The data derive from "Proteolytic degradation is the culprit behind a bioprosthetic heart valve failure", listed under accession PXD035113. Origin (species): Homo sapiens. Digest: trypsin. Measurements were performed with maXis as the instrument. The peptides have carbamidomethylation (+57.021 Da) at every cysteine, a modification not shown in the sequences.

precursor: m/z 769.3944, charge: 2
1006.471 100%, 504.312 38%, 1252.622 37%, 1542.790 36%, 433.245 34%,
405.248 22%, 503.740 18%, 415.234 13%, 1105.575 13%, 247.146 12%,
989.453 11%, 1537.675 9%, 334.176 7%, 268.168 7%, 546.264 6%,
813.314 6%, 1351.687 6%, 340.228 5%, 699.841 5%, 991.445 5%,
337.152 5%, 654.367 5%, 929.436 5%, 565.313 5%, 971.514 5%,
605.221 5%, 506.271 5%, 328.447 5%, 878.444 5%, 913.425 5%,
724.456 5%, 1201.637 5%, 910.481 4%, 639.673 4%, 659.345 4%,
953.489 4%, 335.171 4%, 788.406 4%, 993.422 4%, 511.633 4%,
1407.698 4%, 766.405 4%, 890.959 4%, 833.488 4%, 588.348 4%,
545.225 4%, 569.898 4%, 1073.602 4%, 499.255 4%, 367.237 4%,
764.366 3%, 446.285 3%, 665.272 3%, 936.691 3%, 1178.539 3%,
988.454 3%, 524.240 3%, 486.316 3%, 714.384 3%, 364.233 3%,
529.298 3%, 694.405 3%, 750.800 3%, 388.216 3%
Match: VSVFVPPRDGFFGN - very likely, 85%
PTMs: none; Molecular formula: C73H104N18O19; Precursor error: +1.1 ppm; Explained intensity: 49%; Backbone bonds with an ion: 5 of 13; Observed mass: 1536.774 Da; Peptide ends: one end was not made by the enzyme; Residues whose order the peaks leave open: V1-S2, P6-F11, F12-N14
Assignments: int. VF = 247.146; b3-H2O = 268.168; int. SVF = 334.176; y3 = 337.152; a4 = 405.248; b4-H2O = 415.234; b4 = 433.245; y9^2+ = 503.740; y9-H2O = 988.454; y9-NH3 = 989.453; y9 = 1006.471; b11 = 1201.637; y11 = 1252.622; y12 = 1351.687